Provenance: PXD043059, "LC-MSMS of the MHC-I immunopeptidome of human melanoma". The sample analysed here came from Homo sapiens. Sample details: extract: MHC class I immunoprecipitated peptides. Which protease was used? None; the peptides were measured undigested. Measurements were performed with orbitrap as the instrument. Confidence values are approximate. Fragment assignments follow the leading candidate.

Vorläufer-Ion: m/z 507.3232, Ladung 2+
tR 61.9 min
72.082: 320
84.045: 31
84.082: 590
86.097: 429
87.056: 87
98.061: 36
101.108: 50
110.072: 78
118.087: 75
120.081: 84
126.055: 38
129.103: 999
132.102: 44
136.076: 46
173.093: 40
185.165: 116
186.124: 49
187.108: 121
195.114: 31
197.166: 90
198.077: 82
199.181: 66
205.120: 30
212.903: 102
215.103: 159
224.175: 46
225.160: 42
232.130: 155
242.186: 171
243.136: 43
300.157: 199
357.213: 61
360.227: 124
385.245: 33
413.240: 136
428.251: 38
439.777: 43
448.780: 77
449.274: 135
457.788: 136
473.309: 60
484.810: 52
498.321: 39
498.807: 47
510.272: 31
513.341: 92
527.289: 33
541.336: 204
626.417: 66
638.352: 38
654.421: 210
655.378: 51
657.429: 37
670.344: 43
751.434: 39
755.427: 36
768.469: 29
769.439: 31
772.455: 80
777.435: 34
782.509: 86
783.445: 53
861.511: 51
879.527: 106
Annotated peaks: 118.087 is y1 +V | 232.130 is y2 +N | 360.227 is y3 +K | 473.309 is y4 +L | 657.429 is y6 +AI | 772.455 is y7 +D | 242.186 is b2 +KL | 357.213 is b3 +D | 428.251 is b4 +A | 541.336 is b5 +I | 654.421 is b6 +L | 782.509 is b7 +K | 448.780 is b8++ +N | 215.103 is y2-NH3 | 755.427 is y7-NH3 | 224.175 is b2-H2O | 225.160 is b2-NH3 | 879.527 is b8-NH3 | 439.777 is b8-H2O++ | 101.108 is a1 | 513.341 is a5 | 498.321 is parent-H2O++ | 498.807 is parent-NH3++ | 300.157 is LDA internal | 413.240 is LDAI internal | 72.082 is Imm-V | 84.082 is Imm-K-NH3 | 86.097 is Imm-L/I | 87.056 is Imm-N
Rank 1: KLDAILKNV (99%)
PTMs: none
Organism: Homo sapiens
Measured neutral mass: 1012.632 Da